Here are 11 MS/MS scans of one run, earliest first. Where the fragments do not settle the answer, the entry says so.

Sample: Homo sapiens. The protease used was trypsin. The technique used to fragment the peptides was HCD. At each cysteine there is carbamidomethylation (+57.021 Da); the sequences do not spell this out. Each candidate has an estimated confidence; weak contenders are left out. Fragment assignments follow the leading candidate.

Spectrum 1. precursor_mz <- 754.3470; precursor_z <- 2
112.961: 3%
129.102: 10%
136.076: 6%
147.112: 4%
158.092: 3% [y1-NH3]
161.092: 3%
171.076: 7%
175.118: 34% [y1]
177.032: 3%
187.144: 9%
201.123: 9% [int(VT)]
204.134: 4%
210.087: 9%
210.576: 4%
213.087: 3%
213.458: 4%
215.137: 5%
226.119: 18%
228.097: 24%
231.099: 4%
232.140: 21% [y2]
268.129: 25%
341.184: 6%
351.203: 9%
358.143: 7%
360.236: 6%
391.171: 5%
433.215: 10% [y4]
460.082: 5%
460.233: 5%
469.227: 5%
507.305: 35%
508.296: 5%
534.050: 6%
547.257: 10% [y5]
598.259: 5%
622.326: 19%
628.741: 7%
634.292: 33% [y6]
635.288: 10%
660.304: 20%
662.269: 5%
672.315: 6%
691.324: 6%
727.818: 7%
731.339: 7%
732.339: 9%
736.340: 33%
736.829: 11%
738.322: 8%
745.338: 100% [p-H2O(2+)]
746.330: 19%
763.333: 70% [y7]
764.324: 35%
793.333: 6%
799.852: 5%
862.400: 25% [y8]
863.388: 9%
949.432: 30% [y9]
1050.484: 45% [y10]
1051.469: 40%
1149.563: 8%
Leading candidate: [+42.0106]-GCVVTSVESNSNGR (almost certain)
Formula: C58H98N20O25S
Share of listed intensity explained: 43%
Neutral mass: 1506.679 Da

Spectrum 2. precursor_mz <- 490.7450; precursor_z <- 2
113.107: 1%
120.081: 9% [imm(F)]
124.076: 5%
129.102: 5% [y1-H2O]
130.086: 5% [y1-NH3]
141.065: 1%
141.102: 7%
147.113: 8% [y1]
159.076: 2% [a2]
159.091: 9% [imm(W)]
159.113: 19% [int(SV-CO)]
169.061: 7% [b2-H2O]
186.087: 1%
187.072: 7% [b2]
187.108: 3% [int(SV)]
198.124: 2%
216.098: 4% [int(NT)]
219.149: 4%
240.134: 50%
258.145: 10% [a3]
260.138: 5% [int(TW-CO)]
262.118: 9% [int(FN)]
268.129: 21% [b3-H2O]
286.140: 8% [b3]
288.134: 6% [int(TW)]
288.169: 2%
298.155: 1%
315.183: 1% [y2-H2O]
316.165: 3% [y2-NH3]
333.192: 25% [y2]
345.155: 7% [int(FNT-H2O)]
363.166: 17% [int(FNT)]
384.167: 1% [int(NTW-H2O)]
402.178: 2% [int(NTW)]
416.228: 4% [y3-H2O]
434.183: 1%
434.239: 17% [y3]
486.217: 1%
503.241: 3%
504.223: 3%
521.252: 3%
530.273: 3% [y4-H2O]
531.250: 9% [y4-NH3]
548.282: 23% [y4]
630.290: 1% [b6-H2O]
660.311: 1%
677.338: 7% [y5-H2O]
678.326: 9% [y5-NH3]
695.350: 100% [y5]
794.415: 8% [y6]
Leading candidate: [+42.0106]-GSVFNTWK (almost certain)
Formula: C46H65N11O13
Share of listed intensity explained: 81%
Neutral mass: 979.475 Da

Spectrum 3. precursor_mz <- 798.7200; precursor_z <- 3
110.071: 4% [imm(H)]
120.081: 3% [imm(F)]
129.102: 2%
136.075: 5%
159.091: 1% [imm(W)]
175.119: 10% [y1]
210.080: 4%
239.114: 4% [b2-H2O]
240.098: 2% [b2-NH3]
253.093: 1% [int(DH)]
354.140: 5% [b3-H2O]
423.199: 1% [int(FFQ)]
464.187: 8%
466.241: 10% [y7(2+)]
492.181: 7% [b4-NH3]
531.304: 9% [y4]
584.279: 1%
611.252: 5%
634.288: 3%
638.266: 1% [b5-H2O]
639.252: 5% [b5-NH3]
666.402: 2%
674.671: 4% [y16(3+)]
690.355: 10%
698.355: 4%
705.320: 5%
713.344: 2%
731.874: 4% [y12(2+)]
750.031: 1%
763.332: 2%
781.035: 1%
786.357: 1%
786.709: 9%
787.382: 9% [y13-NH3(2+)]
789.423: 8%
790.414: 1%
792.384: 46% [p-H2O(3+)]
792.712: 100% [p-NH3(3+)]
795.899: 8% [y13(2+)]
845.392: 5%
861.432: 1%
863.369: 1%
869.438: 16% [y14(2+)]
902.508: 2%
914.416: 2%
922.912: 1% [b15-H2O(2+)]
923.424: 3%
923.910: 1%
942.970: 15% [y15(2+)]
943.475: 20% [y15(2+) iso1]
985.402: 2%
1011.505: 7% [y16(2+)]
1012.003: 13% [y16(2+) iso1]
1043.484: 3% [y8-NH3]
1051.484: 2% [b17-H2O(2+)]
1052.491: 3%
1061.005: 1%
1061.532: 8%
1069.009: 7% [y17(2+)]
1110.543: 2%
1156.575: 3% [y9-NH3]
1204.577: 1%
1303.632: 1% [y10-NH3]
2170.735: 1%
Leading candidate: QQDHFFQAAFLEERDAWVR via the M+1 peak (highly likely)
Formula: C109H153N31O31
Share of listed intensity explained: 75%
Neutral mass: 2393.138 Da (M+1 peak)

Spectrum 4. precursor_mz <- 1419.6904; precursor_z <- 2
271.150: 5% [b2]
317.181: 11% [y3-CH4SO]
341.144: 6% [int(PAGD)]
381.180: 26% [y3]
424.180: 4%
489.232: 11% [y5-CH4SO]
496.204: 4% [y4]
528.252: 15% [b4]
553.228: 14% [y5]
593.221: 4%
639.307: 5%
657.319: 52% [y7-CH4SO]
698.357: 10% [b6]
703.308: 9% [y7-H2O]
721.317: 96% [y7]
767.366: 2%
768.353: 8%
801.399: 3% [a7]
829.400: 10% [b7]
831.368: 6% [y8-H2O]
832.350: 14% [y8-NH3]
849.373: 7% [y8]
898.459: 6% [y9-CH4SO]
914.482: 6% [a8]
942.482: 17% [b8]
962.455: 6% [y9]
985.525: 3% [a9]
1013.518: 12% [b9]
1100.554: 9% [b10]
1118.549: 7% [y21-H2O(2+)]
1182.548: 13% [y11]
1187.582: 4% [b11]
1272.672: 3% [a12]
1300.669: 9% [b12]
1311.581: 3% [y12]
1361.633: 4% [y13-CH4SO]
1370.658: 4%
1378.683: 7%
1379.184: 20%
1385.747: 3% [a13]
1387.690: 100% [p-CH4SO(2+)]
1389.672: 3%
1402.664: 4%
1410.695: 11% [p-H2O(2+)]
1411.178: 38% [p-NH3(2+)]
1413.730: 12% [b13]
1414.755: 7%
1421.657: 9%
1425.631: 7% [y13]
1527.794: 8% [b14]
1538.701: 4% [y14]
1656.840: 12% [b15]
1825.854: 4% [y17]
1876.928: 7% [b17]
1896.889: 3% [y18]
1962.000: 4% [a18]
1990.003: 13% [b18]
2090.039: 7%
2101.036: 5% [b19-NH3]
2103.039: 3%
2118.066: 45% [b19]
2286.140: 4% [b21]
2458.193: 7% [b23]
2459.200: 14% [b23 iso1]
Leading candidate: NRQEGLMIASSLLNEGYLQPAGDM[+15.9949]SK (almost certain)
Formula: C119H196N34O42S2
Share of listed intensity explained: 89%
Neutral mass: 2837.366 Da

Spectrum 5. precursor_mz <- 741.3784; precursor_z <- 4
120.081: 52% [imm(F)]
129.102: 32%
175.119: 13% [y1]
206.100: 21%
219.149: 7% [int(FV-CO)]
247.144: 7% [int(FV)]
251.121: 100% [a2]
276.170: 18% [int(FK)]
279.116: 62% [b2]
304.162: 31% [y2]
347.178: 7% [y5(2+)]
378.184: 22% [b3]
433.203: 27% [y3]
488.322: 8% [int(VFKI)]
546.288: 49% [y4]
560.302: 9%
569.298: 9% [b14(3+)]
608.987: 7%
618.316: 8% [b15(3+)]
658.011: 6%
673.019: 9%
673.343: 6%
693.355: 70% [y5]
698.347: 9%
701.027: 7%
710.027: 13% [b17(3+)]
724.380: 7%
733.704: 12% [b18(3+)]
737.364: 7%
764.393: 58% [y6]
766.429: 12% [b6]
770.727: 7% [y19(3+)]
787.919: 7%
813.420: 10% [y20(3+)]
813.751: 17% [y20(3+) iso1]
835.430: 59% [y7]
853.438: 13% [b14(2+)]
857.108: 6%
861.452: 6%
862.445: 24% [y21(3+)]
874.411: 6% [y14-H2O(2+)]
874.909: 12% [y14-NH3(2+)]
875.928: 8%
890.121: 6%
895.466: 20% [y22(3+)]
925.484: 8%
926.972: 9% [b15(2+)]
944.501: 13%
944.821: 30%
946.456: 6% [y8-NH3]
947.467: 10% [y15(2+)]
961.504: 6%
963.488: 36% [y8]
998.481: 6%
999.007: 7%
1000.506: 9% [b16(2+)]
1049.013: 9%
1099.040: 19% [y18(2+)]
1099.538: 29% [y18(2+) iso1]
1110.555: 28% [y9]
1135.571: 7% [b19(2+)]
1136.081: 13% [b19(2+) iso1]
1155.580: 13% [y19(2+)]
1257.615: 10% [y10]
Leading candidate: MFVFKITTTKQQDHFFQAAFLEER (almost certain)
Formula: C138H204N34O37S
Share of listed intensity explained: 80%
Neutral mass: 2961.484 Da

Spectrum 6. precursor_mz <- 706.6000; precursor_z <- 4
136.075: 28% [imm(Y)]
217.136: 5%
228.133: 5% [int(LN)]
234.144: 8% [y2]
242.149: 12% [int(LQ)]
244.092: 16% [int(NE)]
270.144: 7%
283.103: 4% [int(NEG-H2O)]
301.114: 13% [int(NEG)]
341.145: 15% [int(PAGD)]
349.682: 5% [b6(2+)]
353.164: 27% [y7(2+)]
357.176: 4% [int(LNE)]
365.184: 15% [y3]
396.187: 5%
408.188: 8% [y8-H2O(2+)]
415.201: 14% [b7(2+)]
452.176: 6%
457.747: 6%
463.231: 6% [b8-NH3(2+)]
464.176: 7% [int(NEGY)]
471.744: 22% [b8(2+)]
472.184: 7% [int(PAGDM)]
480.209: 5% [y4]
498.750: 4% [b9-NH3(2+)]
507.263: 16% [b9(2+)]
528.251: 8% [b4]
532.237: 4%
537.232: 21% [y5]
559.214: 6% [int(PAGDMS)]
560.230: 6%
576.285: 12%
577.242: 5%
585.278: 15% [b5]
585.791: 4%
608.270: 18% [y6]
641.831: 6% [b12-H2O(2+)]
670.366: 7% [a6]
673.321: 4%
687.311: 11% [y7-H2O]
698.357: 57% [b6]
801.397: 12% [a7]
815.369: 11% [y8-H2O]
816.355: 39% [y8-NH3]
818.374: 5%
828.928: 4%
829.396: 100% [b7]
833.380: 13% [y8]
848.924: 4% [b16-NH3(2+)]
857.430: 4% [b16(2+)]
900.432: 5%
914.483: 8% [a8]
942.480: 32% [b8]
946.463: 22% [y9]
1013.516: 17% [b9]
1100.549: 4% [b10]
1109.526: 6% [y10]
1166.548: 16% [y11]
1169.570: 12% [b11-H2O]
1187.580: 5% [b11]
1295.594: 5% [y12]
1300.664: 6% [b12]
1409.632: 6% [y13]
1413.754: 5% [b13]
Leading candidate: NRQEGLMIASSLLNEGYLQPAGDMSK via the M+1 peak (highly likely)
Formula: C119H196N34O41S2
Share of listed intensity explained: 90%
Neutral mass: 2822.371 Da (M+1 peak)

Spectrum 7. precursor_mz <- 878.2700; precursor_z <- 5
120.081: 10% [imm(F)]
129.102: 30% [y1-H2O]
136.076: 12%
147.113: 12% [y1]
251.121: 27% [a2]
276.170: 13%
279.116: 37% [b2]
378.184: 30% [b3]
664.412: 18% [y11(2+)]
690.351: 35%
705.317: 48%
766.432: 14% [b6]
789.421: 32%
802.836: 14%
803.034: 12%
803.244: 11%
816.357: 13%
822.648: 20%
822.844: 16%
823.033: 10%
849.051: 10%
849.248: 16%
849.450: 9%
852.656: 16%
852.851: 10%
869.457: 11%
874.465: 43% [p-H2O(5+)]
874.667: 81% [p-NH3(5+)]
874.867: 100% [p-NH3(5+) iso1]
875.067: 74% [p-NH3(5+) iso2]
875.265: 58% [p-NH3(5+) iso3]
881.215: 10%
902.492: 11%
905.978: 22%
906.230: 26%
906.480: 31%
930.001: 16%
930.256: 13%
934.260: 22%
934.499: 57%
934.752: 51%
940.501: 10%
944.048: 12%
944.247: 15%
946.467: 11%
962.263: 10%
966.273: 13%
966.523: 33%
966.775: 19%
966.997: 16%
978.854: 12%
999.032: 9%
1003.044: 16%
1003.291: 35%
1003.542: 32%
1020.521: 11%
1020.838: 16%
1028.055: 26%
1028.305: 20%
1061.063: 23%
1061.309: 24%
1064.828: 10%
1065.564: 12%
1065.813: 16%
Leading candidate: MFVFKITTTKQQDHFFQAAFLEERDAWVRDIKKAIK via the M+1 peak (about even)
Neutral mass: 4386.314 Da (M+1 peak)

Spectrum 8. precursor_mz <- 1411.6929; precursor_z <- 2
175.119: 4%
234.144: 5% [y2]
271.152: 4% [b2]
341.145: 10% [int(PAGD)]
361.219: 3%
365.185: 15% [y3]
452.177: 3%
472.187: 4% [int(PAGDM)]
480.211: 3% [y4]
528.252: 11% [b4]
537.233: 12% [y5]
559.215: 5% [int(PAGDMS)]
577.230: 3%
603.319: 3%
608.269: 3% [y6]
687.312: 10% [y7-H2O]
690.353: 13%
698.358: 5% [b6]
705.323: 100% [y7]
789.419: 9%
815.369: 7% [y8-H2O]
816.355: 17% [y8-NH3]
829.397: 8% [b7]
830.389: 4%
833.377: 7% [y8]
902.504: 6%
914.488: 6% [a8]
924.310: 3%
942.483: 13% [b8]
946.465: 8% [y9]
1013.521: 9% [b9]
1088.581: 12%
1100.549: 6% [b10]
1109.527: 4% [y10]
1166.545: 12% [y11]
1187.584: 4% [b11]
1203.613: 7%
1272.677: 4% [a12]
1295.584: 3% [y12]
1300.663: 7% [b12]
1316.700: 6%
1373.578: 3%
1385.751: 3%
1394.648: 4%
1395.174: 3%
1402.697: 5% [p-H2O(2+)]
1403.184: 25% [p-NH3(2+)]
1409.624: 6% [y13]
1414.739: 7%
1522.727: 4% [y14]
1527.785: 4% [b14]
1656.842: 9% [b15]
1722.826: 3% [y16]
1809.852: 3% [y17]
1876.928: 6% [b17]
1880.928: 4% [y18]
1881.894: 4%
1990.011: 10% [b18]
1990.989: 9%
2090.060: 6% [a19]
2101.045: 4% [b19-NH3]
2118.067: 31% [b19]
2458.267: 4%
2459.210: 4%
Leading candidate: NRQEGLMIASSLLNEGYLQPAGDMSK (almost certain)
Formula: C119H196N34O41S2
Share of listed intensity explained: 79%
Neutral mass: 2821.371 Da

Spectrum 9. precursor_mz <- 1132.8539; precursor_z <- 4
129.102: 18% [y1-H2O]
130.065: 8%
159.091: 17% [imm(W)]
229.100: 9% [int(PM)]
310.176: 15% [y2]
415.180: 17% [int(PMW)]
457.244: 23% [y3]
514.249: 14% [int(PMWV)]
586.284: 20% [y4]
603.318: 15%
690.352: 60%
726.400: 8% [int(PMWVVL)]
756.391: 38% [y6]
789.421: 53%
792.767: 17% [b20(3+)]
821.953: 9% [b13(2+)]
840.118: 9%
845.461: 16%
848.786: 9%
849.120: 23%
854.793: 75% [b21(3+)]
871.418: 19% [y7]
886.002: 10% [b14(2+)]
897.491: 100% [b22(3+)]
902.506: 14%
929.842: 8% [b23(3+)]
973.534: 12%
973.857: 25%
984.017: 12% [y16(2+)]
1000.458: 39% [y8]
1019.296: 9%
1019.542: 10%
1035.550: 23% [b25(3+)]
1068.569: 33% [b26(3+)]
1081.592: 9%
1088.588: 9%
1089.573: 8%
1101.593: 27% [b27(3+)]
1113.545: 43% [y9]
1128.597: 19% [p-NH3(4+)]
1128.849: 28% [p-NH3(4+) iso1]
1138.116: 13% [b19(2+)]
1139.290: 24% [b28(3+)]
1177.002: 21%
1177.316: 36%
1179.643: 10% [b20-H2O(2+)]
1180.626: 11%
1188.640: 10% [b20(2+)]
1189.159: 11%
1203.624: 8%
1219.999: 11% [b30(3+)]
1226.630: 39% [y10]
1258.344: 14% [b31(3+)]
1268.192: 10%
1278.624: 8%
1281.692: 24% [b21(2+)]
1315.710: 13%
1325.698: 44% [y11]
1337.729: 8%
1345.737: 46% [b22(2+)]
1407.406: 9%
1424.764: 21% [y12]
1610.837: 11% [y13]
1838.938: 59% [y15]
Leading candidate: [+42.0106]-MEPKRIREGYLVKKGSVFNTWKPMWVVLLEDGIEFYK (almost certain)
Formula: C213H327N51O54S2
Share of listed intensity explained: 70%
Neutral mass: 4527.386 Da

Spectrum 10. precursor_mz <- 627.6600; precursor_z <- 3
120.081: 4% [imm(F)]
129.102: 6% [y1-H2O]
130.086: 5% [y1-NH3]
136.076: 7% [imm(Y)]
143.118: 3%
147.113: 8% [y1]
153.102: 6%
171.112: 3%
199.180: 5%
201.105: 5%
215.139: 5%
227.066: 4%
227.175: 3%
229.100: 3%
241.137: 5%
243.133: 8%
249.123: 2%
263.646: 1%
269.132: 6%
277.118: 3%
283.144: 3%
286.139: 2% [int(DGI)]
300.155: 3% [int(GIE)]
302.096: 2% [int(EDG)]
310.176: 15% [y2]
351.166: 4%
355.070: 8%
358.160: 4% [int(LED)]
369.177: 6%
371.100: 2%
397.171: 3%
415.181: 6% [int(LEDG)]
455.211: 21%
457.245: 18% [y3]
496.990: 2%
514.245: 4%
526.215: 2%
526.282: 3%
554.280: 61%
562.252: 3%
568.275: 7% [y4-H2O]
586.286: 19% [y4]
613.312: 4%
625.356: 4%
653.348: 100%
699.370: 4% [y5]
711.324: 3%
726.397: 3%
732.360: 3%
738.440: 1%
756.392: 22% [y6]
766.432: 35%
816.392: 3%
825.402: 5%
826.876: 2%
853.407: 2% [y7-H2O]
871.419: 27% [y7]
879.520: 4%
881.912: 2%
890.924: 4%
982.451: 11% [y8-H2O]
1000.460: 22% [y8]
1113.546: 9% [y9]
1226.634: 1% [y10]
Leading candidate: [+42.0106]-PMWVVLLEDGIEFYK (highly likely)
Formula: C91H133N17O24S
Share of listed intensity explained: 36%
Neutral mass: 1879.958 Da

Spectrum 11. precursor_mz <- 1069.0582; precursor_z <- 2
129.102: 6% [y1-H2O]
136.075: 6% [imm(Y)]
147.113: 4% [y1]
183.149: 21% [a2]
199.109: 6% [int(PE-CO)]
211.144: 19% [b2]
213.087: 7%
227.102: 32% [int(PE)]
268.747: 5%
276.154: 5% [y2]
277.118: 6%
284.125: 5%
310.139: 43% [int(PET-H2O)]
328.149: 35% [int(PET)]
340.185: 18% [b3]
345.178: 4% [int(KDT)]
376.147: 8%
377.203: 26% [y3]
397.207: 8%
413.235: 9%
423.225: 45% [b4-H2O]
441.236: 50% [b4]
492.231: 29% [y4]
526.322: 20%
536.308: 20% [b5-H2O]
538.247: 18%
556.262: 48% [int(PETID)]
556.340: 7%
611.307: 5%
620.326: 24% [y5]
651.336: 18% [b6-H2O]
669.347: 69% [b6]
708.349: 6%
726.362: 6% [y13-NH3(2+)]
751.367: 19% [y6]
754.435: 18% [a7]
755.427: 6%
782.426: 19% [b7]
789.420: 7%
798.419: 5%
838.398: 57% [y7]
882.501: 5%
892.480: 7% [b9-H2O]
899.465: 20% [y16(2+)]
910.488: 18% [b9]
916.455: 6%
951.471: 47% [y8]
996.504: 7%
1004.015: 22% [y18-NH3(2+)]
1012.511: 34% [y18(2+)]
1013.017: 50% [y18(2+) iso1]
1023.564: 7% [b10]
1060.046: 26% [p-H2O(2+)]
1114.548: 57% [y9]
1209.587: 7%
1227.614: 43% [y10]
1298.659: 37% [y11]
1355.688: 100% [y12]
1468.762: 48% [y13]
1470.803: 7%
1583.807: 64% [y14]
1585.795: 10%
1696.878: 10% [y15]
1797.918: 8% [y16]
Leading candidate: LPETIDLGALYLSMKDTEK (almost certain)
Formula: C95H157N21O32S
Share of listed intensity explained: 89%
Neutral mass: 2136.102 Da